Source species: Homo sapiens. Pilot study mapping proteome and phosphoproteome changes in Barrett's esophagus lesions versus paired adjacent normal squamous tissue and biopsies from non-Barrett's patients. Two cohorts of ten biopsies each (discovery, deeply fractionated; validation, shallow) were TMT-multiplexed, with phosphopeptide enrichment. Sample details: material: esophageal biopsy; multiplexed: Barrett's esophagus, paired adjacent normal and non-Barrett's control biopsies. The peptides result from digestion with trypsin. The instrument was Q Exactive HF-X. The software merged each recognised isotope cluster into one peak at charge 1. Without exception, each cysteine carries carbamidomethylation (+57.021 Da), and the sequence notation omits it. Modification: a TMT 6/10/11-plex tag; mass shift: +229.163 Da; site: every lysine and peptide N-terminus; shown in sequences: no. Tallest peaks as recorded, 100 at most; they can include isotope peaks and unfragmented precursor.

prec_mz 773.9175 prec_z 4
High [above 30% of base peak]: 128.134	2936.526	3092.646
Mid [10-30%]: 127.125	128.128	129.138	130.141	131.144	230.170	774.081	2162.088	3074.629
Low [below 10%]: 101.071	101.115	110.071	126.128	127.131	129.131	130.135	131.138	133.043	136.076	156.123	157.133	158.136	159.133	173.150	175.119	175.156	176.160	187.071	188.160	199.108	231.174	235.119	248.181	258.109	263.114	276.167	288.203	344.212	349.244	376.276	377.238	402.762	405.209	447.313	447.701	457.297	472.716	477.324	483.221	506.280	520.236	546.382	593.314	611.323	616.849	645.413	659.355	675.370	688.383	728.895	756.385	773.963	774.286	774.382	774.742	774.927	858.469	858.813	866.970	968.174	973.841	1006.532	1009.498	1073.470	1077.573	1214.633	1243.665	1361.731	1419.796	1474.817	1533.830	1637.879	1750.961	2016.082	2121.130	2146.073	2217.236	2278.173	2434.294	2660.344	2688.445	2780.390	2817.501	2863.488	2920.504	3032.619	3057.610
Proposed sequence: NLSDSEKELYIQHAKEDETR
Match confidence: near certain, 99%
Mods: only the fixed ones
Chemical formula: C125[13C]12H221N32[15N]3O45
Monoisotopic mass: 3091.6394 Da
Precursor error: +0.5 ppm
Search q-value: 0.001
Organism: Homo sapiens
Observed mass: 3091.641 Da
Residues the ladder does not order: S3-D4, S5-K7, K15-E16
Ion assignments:
ion	m/z
imm(Q)	101.071
imm(H)	110.071
tag reporter	126.128
tag reporter	127.125
tag reporter	127.131
tag reporter	128.128
tag reporter	128.134
tag reporter	129.131
tag reporter	129.138
tag reporter	130.135
tag reporter	130.141
tag reporter	131.138
tag reporter	131.144
imm(Y)	136.076
y(1)	175.119
tag ion	230.170
tag ion M+1	231.174
y(2)	276.167
b(1)	344.212
y(3)	405.209
b(2)	457.297
y(4)	520.236
b(7)++	616.849
b(4)	659.355
y(6)	1006.532
y(7)	1077.573
y(8)	1214.633
b(8)	1361.731
b(9)	1474.817
b(10)	1637.879
b(11)	1750.961
b(13)	2016.082
y(16)	2434.294
b(17)	2688.445
b(18)	2817.501
precursor	3092.646